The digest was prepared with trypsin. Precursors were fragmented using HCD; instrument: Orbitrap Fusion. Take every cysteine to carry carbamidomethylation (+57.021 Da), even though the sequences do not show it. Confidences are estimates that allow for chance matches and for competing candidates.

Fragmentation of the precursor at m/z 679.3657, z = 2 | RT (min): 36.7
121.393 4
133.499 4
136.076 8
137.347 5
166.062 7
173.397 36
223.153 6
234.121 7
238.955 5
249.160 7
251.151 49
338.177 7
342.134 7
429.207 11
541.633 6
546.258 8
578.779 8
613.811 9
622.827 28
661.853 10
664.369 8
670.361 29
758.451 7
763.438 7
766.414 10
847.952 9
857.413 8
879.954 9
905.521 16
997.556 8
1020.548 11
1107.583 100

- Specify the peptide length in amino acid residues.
  The peptide is 13 residues long.

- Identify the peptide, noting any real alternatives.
  LHSDFSGLVGGLR
Chance of being right: 99%

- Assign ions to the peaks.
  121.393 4 ?
133.499 4 ?
136.076 8 ?
137.347 5 ?
166.062 7 ?
173.397 36 ?
223.153 6 a2
234.121 7 ?
238.955 5 ?
249.160 7 ?
251.151 49 b2
338.177 7 b3
342.134 7 ?
429.207 11 b8²⁺
541.633 6 ?
546.258 8 ?
578.779 8 ?
613.811 9 y12-H2O²⁺
622.827 28 y12²⁺
661.853 10 ?
664.369 8 ?
670.361 29 prec-H2O²⁺
758.451 7 y8
763.438 7 ?
766.414 10 ?
847.952 9 ?
857.413 8 b8
879.954 9 ?
905.521 16 y9
997.556 8 ?
1020.548 11 y10
1107.583 100 y11

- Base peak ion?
  The ion y11 gives the peak at m/z 1107.583; it corresponds to the last 11 residues (SDFSGLVGGLR), charge 1+.

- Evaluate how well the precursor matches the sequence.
  The error is +1.4 ppm, given a calculated m/z of 679.3648.

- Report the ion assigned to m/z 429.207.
  The peak at m/z 429.207 comes from b8²⁺, that is, the first 8 residues (LHSDFSGL), charge 2+.

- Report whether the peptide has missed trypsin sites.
  Count: 0.